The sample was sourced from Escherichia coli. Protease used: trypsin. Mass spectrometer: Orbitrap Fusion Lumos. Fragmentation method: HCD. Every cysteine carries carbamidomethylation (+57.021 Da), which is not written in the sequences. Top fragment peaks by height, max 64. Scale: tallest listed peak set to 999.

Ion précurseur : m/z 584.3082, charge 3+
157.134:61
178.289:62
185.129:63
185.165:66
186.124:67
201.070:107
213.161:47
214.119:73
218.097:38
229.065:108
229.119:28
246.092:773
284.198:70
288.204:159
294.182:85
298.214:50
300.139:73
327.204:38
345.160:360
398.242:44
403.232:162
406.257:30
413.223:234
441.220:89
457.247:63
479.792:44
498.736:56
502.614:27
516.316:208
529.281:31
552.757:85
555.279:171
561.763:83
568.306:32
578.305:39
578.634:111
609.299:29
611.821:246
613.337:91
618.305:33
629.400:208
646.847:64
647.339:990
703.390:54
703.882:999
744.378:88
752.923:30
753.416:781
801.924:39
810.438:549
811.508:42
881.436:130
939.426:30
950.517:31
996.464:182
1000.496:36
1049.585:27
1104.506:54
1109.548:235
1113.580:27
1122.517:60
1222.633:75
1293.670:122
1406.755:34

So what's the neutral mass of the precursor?
Take the m/z, subtract 1.00728, multiply what remains by 3, and you get 1749.903 Da.

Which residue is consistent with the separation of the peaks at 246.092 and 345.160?
The spacing comes out at 99.068. That corresponds to valine (V), residue mass 99.068.

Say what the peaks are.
[(157.134, "internal IA-CO"), (185.129, "internal IA"), (185.165, "internal VI-CO"), (186.124, "internal NV-CO"), (213.161, "internal VI"), (214.119, "internal NV"), (218.097, "a_2"), (229.065, "b_2-NH3"), (229.119, "internal LN[+0.9840]"), (246.092, "b_2"), (284.198, "internal VIA"), (294.182, "y_2"), (298.214, "internal IAI"), (327.204, "internal NVI"), (345.160, "b_3"), (398.242, "internal NVIA"), (441.220, "y_7²⁺"), (457.247, "y_3"), (498.736, "y_8²⁺"), (502.614, "y_13³⁺"), (529.281, "b_5"), (555.279, "y_9²⁺"), (578.305, "prec-H2O³⁺"), (578.634, "prec-NH3³⁺"), (611.821, "y_10²⁺"), (613.337, "y_5"), (647.339, "y_11²⁺"), (703.882, "y_12²⁺"), (744.378, "y_6"), (753.416, "y_13²⁺"), (801.924, "y_14-NH3²⁺"), (810.438, "y_14²⁺"), (881.436, "y_7"), (996.464, "y_8"), (1109.548, "y_9"), (1222.633, "y_10"), (1293.670, "y_11"), (1406.755, "y_12")]

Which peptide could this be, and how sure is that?
#1 MNVIAILN[+0.9840]HMGVYFK [99%]